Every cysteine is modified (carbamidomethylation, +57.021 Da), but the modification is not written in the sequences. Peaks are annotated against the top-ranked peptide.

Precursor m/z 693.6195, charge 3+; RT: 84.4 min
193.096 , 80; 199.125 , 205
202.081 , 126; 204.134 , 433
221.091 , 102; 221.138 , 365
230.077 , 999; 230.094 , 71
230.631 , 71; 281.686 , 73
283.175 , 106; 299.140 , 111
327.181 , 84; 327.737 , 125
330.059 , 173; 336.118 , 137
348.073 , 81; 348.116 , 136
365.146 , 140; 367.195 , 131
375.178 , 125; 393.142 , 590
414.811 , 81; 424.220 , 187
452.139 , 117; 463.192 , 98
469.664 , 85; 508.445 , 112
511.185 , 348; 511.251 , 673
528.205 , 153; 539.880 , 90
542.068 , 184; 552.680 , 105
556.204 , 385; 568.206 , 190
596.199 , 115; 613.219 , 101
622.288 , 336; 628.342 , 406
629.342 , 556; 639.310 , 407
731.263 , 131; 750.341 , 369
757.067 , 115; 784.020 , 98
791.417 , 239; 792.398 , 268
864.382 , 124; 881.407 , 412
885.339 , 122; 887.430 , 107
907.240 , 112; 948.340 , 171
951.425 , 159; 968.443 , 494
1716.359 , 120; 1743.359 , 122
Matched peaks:
193.096 → int YG-CO
202.081 → a2
204.134 → y2
221.091 → int YG
230.077 → b2
336.118 → int YGD
365.146 → a3
367.195 → y3
375.178 → y7-H2O^2
393.142 → b3
424.220 → y4
511.251 → y5
528.205 → a4
556.204 → b4
596.199 → b5-NH3
613.219 → b5
622.288 → y6-NH3
639.310 → y6
750.341 → y7-NH3
864.382 → y8-NH3
881.407 → y8
948.340 → b8
951.425 → y9-NH3
968.443 → y9
Interpretation: N(+0.98)NYYGYGDYSNQQSGYGK
ID confidence: 0.50
Could also be: NN(+0.98)YYGYGDYSNQQSGYGK (0.50)
From protein: Heterogeneous nuclear ribonucleoprotein D0 (HNRNPD, Q14103)
Protein positions: 324-341
Organism: Homo sapiens
Precursor neutral mass: 2077.837 Da

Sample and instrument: The biological material was derived from Homo sapiens. Precursors were fragmented using HCD.